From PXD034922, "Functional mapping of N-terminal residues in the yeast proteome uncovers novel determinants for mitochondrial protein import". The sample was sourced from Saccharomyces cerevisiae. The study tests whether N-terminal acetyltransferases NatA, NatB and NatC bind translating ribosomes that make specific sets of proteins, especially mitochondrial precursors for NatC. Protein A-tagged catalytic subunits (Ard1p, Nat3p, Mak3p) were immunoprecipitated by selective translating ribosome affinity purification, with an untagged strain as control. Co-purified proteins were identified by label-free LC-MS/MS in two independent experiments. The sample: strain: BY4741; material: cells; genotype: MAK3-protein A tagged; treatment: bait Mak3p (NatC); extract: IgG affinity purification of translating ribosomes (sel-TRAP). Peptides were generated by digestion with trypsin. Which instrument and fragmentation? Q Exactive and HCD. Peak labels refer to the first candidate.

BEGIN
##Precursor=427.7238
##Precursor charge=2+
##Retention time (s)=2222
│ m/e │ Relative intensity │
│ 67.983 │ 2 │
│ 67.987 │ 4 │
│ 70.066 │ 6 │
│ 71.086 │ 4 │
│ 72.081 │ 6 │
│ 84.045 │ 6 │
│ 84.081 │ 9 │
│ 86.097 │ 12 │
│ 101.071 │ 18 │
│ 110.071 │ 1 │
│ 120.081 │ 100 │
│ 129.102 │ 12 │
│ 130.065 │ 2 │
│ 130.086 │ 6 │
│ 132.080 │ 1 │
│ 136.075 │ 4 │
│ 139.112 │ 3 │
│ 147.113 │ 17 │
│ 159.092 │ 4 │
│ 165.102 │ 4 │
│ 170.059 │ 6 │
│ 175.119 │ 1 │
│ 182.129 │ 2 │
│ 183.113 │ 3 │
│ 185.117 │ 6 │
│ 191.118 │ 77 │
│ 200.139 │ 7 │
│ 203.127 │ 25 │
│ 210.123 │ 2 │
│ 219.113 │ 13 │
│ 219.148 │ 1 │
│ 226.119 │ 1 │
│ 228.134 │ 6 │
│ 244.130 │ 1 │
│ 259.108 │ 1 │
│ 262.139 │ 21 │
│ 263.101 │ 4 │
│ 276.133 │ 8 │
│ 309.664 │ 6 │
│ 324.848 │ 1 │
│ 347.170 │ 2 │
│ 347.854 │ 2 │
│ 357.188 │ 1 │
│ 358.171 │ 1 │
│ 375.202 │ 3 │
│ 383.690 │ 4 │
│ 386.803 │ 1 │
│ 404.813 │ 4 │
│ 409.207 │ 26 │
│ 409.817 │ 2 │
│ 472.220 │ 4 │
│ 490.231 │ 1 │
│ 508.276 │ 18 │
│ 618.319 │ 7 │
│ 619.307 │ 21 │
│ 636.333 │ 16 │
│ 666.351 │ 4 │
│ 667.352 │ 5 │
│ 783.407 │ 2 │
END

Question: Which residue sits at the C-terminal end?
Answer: That is lysine (K).

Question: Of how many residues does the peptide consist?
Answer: 7 residues in total.

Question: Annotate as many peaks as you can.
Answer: {"147.113": "y1 +K", "262.139": "y2 +D", "409.207": "y3 +F", "508.276": "y4 +V", "636.333": "y5 +Q", "783.407": "y6 +F", "219.113": "b2 +AF", "347.170": "b3 +Q", "129.102": "y1-18", "130.086": "y1-17", "244.130": "y2-18", "618.319": "y5-18", "619.307": "y5-17", "309.664": "y5-18^2", "383.690": "y6-17^2", "191.118": "a2", "200.139": "int(QV-28)", "228.134": "int(QV)", "263.101": "int(FD)", "276.133": "int(FQ)", "375.202": "int(FQV)", "490.231": "int(QVFD)", "72.081": "V immonium", "84.045": "Q-17 immonium", "84.081": "K-17 immonium", "101.071": "Q immonium", "120.081": "F immonium"}

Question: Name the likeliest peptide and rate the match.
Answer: AFQVFDK [0.99]

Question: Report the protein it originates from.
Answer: Myosin light chain 1 (MLC1, P53141), residues 89 to 95.